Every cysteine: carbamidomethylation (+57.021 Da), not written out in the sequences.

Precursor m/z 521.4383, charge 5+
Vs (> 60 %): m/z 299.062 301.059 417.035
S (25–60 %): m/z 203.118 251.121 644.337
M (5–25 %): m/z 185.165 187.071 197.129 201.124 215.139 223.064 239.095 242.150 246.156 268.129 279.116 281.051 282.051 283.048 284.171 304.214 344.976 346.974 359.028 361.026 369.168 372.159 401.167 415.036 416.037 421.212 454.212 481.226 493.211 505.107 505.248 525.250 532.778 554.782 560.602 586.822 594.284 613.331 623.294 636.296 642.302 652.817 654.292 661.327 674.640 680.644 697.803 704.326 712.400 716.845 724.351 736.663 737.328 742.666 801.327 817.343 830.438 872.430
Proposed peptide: FMVN(deam)ADGSTGERNDVHCVSIEHK (80%); else FMVNADGSTGERN(deam)DVHCVSIEHK (15%)
The site of the modification is ambiguous.
Protein: 3-methylmercaptopropionyl-CoA dehydrogenase (H16_A0816, Q0KDF8)
Location: 233-255
Fragment ions for the leading candidate: a_2 = 251.12; b_2 = 279.12; y_2 = 284.17; VN(deam)AD internal = 401.17; b_4 = 493.21; y_8(2+) = 505.25; y_9(2+) = 554.78; y_14(3+) = 560.60; y_15(3+) = 594.28; y_5 = 613.33; y_16(3+) = 623.29; y_17(3+) = 642.30; y_18(3+) = 680.64; y_19(3+) = 704.33; y_6 = 712.40; y_20(3+) = 742.67; y_7 = 872.43

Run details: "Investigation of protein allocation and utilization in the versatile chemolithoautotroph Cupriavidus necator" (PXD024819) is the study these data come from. The sample under study is from Cupriavidus necator H16. Proteolysis: trypsin. The fragmentation method was HCD, and the measurements were made on Q Exactive HF.